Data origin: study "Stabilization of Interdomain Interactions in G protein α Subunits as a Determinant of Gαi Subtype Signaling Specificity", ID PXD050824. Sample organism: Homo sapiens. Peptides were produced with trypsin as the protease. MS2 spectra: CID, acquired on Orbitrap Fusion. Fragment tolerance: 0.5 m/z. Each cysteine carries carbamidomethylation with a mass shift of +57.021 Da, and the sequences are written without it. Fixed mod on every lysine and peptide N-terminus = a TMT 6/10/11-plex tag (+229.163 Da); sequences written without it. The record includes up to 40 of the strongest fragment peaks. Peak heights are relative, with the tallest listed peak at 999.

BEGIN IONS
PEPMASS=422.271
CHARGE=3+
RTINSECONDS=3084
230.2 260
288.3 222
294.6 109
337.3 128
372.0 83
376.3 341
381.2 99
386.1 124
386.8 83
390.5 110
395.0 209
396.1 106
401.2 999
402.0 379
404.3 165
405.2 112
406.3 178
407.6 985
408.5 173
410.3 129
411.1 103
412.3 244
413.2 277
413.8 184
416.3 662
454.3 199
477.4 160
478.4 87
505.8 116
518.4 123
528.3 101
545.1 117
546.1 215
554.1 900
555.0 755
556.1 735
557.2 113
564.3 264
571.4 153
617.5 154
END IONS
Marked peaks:
mz,ion
376.3,y1
477.4,y2
564.3,y3
395.0,b5 2+
571.4,b3-NH3
416.3,parent-H2O 3+
Proposed peptides:
1) RTTLSTK (confidence 95%)
Chemical formula: C49[13C]8H103N13[15N]2O16
Bonds covered: 3 of 6
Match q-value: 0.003
From protein: Wings apart-like protein homolog (WAPL, Q7Z5K2)
Location: 28-34
Observed mass: 1263.791 Da